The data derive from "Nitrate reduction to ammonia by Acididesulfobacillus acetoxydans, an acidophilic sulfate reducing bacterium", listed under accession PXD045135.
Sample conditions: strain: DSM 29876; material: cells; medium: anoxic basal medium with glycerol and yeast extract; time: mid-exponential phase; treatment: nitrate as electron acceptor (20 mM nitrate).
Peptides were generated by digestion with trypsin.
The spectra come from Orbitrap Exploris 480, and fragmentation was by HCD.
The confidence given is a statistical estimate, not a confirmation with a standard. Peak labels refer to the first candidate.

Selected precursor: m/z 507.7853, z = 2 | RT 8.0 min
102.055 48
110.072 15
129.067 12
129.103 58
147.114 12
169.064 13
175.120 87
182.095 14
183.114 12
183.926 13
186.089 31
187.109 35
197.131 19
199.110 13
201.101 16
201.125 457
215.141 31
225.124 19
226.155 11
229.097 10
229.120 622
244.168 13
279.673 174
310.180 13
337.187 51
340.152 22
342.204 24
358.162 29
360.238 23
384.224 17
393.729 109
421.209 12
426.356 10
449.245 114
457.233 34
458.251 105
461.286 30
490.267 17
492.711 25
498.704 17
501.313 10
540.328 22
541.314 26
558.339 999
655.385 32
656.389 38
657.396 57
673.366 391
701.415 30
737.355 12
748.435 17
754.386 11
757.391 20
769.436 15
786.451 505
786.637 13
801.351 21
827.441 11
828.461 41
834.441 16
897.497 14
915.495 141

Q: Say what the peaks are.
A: 558.339 (y5); 229.120 (b2); 786.451 (y7); 201.125 (a2); 673.366 (y6); 279.673 (y5²⁺); 915.495 (y8); 449.245 (y8-H2O²⁺); 393.729 (y7²⁺); 458.251 (y8²⁺); 175.120 (y1); 337.187 (y6²⁺); 102.055 (E immonium); 457.233 (b4); 461.286 (y4); 358.162 (internal-EID); 541.314 (y5-NH3); 342.204 (b3); 360.238 (y3); 540.328 (y5-H2O); 340.152 (internal-EID-H2O); 384.224 (internal-PTGK); 199.110 (internal-PT)

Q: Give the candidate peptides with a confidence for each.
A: VEIDPTGKR - 99%

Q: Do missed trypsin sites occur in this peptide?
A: 1, on the C-terminal side of K8.

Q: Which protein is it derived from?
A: YlxR domain-containing protein (DEACI_1775, A0A8S0X6I2), residues 34 to 42.

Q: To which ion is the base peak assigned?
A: The signal at m/z 558.339 corresponds to y5, namely the last 5 residues (PTGKR), charge 1+.